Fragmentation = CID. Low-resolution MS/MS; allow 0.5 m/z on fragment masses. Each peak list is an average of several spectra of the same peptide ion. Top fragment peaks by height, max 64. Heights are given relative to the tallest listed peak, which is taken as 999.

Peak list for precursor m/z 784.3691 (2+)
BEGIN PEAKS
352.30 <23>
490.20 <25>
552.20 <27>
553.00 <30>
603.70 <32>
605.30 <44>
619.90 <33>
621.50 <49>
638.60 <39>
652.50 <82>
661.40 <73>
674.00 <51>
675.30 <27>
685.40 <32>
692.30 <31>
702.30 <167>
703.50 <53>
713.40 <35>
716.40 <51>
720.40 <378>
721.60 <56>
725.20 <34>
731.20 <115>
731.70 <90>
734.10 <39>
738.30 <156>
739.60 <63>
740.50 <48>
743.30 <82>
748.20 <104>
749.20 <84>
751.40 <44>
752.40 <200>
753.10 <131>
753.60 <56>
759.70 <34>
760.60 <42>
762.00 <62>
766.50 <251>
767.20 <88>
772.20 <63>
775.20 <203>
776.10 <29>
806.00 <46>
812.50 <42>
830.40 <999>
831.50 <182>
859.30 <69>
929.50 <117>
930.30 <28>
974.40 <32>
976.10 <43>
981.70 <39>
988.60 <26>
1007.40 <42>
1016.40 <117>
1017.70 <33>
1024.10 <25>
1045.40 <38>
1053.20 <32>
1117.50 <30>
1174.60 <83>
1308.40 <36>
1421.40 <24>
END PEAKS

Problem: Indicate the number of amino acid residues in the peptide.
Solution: It has 14 residues.

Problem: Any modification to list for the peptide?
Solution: Yes; oxidation on M3.

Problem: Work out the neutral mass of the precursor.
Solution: Result 1566.724 Da; calc: (m/z − 1.00728) × 2.

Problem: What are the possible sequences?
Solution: VFM(ox)GTSVPQDDDIK (0.99)

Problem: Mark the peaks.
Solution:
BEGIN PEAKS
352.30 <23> ?
490.20 <25> y4
552.20 <27> b5
553.00 <30> ?
603.70 <32> ?
605.30 <44> y5
619.90 <33> ?
621.50 <49> ?
638.60 <39> ?
652.50 <82> y12-H2O 2+
661.40 <73> y12 2+
674.00 <51> ?
675.30 <27> ?
685.40 <32> ?
692.30 <31> ?
702.30 <167> ?
703.50 <53> ?
713.40 <35> ?
716.40 <51> y6-NH3
720.40 <378> b7-H2O
721.60 <56> b7-H2O M+1
725.20 <34> ?
731.20 <115> ?
731.70 <90> ?
734.10 <39> ?
738.30 <156> b7
739.60 <63> ?
740.50 <48> ?
743.30 <82> ?
748.20 <104> ?
749.20 <84> ?
751.40 <44> ?
752.40 <200> ?
753.10 <131> ?
753.60 <56> ?
759.70 <34> ?
760.60 <42> ?
762.00 <62> ?
766.50 <251> ?
767.20 <88> ?
772.20 <63> ?
775.20 <203> parent-H2O 2+
776.10 <29> ?
806.00 <46> ?
812.50 <42> ?
830.40 <999> y7
831.50 <182> y7 M+1
859.30 <69> ?
929.50 <117> y8
930.30 <28> ?
974.40 <32> ?
976.10 <43> ?
981.70 <39> ?
988.60 <26> ?
1007.40 <42> ?
1016.40 <117> y9
1017.70 <33> ?
1024.10 <25> ?
1045.40 <38> ?
1053.20 <32> ?
1117.50 <30> y10
1174.60 <83> y11
1308.40 <36> ?
1421.40 <24> ?
END PEAKS

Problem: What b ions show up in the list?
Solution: b5 and b7.

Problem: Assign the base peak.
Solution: What appears at m/z 830.40 is y7, namely the last 7 residues (PQDDDIK), charge 1+.

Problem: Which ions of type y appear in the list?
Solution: y4, y5, y7, y8, y9, y10, y11 and y12.

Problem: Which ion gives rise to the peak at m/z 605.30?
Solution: m/z: 605.30 | Ion: y5 | Description: the last 5 residues (DDDIK), charge 1+